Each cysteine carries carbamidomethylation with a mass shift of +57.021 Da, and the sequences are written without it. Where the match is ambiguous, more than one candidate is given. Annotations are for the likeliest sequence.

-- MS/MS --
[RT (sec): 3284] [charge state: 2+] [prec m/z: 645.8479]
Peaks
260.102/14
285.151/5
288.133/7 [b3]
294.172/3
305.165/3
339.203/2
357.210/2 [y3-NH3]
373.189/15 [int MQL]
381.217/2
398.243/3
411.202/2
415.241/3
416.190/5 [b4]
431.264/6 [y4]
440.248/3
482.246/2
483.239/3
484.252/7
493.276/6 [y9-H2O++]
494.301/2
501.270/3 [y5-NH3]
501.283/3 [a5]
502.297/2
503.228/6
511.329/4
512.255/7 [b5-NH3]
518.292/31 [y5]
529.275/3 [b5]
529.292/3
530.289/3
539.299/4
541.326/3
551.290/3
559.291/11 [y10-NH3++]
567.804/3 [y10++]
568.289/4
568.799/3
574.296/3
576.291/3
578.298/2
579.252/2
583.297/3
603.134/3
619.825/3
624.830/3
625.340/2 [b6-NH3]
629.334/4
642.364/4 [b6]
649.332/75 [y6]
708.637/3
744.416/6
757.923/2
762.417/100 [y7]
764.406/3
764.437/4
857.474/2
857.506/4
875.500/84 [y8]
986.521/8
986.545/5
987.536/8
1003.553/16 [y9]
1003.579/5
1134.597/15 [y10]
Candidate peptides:
- GVMQLIMSGNLK, probability 0.99
Molecular formula: C55H99N15O16S2 | Theoretical neutral mass: 1289.6836 Da | Precursor error: -1.8 ppm | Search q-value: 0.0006 | Protein match: Crotonobetainyl-CoA reductase (NEF87_000713, A0ABY6HLN8) | Position in protein: 414-425 | Organism: Candidatus Lokiarchaeum | Observed mass: 1289.681 Da

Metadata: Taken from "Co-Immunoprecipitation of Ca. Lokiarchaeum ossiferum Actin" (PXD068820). Species of origin: Candidatus Lokiarchaeum ossiferum. Sample conditions: material: formaldehyde-crosslinked cell lysate; treatment: IgG beads (control); extract: immunoprecipitation, on-bead digest. The digest was prepared with trypsin. These spectra were measured on timsTOF HT.